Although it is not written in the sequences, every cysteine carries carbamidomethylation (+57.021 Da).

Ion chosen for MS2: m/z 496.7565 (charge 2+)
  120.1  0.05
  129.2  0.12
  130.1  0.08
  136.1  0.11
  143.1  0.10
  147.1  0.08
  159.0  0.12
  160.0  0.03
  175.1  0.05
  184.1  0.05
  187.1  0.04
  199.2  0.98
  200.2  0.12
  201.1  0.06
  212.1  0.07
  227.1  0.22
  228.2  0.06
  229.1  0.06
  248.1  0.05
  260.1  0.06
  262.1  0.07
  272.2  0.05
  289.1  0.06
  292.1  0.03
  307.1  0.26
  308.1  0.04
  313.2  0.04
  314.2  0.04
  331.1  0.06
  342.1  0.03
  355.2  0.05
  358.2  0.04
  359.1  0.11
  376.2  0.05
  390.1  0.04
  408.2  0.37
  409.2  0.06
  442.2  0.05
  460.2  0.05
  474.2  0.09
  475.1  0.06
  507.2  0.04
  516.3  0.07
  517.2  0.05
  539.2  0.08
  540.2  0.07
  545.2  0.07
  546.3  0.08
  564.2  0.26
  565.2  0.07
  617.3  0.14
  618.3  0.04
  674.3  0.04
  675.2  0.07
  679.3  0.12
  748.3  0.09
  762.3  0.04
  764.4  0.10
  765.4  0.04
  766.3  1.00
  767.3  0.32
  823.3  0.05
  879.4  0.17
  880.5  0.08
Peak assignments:
ion	m/z
y1+	147.1
y2+	307.1
y3+	408.2
y4+	507.2
y5+	564.2
y6+	679.3
y7+	766.3
y8+	879.4
b2+	227.1
b3+	314.2
y1-H2O+	129.2
y2-H2O+	289.1
y5-H2O+	546.3
y7-H2O+	748.3
a2+	199.2
y3+ 13C	409.2
y5+ 13C	565.2
y7+ 13C	767.3
y8+ 13C	880.5
Proposed sequence: IISDGVTCK (confidence 99%)
Chemical formula: C41H73N11O15S
Precursor error: -2.4 ppm

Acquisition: The sample derives from Plasmodium berghei anka. Sample details: strain: ANKA. Fragment m/z values are accurate only to about 0.5.